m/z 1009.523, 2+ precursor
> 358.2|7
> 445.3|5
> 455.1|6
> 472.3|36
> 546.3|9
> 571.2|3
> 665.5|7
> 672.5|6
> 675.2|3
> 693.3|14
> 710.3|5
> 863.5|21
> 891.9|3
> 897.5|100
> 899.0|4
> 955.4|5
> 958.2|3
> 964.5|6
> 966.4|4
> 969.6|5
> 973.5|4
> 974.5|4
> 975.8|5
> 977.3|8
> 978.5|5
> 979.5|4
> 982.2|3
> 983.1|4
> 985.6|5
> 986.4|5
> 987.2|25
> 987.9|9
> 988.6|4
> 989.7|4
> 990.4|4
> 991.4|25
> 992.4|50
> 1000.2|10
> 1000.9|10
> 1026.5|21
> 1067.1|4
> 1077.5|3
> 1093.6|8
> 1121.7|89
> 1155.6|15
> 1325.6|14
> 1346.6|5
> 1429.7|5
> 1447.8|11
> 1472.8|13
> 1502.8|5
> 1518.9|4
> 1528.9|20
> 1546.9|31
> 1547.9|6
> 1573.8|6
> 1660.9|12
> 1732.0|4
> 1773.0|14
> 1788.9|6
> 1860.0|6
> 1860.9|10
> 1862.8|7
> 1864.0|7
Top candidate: [TMT6plex]-GASTFK[Acetyl]EEPQTVPEAR, probability 0.99
Monoisotopic mass: 2017.0319 Da | Explained intensity: 71% | Bond coverage: 12 of 15 | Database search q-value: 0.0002 | Stretches of unproven order: P9-Q10, P13-E14, A15-R16
Annotated peaks:
472.3: y4
571.2: y5
672.5: y6
897.5: y8
1026.5: y9
1155.6: y10
1325.6: y11
1472.8: y12
1573.8: y13
1660.9: y14
1732.0: y15
445.3: b3
546.3: b4
693.3: b5
863.5: b6
992.4: b7
1121.7: b8
1447.8: b11
1546.9: b12
1773.0: b14
974.5: b7-H2O
1429.7: b11-H2O
1528.9: b12-H2O
665.5: a5
964.5: a7
1093.6: a8
1518.9: a12
1000.2: parent-H2O²⁺
1547.9: b12+i

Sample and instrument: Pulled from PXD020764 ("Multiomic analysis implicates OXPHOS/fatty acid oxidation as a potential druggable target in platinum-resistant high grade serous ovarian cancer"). Sample source (organism): Homo sapiens. Conditions of this sample: material: cells; health: high grade serous ovarian cancer; extract: acetyl-lysine peptide enrichment (acetylome); multiplexed conditions: cell line pairs (platinum-sensitive and resistant), carboplatin 8 h, 24 h or vehicle, plus bridge channel. The peptides result from digestion with trypsin. Spectra were recorded on Orbitrap Fusion using CID fragmentation. MS2 resolution: low (0.5 m/z tolerance).